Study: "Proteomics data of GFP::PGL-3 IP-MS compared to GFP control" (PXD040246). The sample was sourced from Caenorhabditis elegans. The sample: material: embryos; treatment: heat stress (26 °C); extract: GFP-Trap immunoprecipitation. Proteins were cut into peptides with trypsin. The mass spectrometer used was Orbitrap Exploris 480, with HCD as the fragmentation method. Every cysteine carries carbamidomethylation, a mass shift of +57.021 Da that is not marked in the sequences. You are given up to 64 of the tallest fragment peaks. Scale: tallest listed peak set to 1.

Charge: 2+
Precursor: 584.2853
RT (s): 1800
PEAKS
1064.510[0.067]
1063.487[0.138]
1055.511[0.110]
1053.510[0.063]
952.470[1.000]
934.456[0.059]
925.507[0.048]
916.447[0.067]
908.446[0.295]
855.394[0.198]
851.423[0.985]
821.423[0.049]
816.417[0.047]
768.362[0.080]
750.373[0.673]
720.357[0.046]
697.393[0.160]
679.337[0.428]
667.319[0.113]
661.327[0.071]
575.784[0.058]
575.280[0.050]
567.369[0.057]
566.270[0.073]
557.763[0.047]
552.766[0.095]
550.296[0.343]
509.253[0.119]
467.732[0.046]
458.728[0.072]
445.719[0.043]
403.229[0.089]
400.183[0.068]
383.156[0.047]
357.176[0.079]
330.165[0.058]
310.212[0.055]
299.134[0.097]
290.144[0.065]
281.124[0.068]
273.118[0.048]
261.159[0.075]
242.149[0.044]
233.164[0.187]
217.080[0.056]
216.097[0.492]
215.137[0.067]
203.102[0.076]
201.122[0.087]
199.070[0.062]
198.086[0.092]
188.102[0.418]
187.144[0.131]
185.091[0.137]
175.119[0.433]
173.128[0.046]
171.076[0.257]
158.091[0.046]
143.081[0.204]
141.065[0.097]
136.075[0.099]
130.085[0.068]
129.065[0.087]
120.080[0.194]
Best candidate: NTTTAEFLDR (prob. 99%)
Molecular formula: C49H78N14O19; Precursor error: -0.6 ppm; Intensity explained: 65%; Cleavages seen: 9 of 9; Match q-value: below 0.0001; Residues whose order the peaks leave open: none
Matched peaks:
mz,ion
120.080,F immonium
158.091,y1-NH3
175.119,y1
185.091,int TT-H2O
188.102,a2
198.086,b2-H2O
199.070,b2-NH3
203.102,int TT
216.097,b2
233.164,int FL-CO
261.159,int FL
273.118,y2-NH3
290.144,y2
299.134,b3-H2O
400.183,b4-H2O
403.229,y3
467.732,y8-H2O^2
550.296,y4
575.280,precursor-H2O^2
575.784,precursor-H2O^2 iso1
661.327,y5-H2O
679.337,y5
750.373,y6
851.423,y7
934.456,y8-H2O
952.470,y8
1053.510,y9